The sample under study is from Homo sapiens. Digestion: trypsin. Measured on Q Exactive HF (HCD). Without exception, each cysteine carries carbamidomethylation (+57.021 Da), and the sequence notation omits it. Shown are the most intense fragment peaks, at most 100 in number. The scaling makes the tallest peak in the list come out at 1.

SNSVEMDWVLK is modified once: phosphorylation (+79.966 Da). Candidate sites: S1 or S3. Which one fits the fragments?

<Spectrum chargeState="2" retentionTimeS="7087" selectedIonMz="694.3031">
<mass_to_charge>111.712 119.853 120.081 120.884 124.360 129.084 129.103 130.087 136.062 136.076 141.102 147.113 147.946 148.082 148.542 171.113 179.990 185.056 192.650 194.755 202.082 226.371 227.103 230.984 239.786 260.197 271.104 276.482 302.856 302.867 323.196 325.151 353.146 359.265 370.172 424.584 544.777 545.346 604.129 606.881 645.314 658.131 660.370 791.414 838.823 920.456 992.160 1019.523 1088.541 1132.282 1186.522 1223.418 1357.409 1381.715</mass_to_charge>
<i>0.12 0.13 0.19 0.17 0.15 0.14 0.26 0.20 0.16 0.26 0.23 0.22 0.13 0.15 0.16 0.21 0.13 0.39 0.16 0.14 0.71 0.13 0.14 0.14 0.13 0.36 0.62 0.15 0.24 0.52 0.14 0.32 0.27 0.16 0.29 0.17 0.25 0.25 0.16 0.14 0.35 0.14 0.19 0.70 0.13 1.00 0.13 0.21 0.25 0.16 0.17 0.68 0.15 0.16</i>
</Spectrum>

The observation of b2 at 202.082 and y9 at 1186.522 is consistent with S3 and inconsistent with S1. S3 is the modified position, so the peptide reads SNS[Phospho]VEMDWVLK.

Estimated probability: 99%
Peak labels: 129.103 y1-H2O, 130.087 y1-NH3, 147.113 y1, 185.056 b2-NH3, 202.082 b2, 260.197 y2, 271.104 b3-H3PO4, 359.265 y3, 370.172 b4-H3PO4, 544.777 y9-H3PO4++, 545.346 y4, 645.314 p-H3PO4++, 660.370 y5, 791.414 y6, 920.456 y7, 1019.523 y8, 1088.541 y9-H3PO4, 1186.522 y9